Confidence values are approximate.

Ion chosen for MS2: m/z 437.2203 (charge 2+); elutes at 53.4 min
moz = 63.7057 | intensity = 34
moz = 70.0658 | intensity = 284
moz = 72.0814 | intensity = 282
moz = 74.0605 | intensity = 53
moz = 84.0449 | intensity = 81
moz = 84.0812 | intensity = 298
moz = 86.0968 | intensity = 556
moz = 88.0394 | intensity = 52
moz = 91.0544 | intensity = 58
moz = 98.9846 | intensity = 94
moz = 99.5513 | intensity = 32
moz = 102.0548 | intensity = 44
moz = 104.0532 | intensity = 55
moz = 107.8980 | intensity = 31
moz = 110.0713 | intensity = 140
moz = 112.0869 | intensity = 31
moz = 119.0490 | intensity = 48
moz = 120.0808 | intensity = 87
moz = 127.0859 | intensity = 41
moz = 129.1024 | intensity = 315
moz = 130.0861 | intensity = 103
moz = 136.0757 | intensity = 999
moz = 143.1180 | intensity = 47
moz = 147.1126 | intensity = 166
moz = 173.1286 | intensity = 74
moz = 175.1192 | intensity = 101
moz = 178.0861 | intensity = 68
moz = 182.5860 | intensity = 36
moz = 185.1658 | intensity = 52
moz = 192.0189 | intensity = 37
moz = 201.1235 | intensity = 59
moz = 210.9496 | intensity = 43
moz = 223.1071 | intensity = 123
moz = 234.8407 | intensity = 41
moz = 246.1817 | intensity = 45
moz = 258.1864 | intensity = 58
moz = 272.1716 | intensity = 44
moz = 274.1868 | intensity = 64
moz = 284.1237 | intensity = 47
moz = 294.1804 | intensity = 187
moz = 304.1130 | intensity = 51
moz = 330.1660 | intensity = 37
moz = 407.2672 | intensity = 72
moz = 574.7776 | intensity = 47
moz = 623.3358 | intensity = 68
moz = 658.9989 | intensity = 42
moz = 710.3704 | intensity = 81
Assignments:
147.1126 y1 +K
294.1804 y2 +F
407.2672 y3 +I
623.3358 y5 +SE
710.3704 y6 +S
129.1024 y1-H2O
130.0861 y1-NH3
223.1071 a2
304.1130 int. SSE
330.1660 int. SEI
84.0449 immonium E-H2O
84.0812 immonium K-NH3
86.0968 immonium L/I
102.0548 immonium E
120.0808 immonium F
136.0757 immonium Y
Possible peptides:
1) YSSEIFK (99%)
Calculated mass: 872.4280 Da
Protein match: Teichoic acid biosynthesis protein F (BATR1942_15750, A0ABN3ZDI9)
Residues: 501-507
Species: Bacillus atrophaeus
Measured neutral mass: 872.426 Da

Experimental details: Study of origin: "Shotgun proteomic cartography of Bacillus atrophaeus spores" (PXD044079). The sample was taken from Bacillus atrophaeus ATCC 9372. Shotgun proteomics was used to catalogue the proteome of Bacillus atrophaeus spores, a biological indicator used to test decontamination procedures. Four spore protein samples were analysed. Sample details: strain: ATCC 9372; material: spores; extract: SDS-PAGE single band, trypsin digest. Enzyme used for proteolysis: trypsin. Recorded on Q Exactive HF.